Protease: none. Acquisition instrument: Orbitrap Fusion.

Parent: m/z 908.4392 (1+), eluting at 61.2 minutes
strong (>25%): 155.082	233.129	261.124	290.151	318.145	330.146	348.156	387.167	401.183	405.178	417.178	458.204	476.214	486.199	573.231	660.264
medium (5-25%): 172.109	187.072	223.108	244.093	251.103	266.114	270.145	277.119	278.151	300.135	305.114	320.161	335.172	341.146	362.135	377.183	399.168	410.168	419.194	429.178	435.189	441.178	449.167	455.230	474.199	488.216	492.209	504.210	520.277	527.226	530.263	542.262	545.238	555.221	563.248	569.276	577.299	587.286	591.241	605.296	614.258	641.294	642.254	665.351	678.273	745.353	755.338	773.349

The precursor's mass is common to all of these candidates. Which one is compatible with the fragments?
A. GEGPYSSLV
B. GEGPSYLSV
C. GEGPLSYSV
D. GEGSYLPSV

A, namely GEGPYSSLV.

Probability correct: 99%
Fragment annotation: 573.231 [b6-H2O], 476.214 [a5], 486.199 [b5-H2O], 660.264 [b7-H2O], 244.093 [b3], 187.072 [b2], 504.210 [b5], 773.349 [b8-H2O], 665.351 [y6], 591.241 [b6], 341.146 [b4], 678.273 [b7], 563.248 [a6]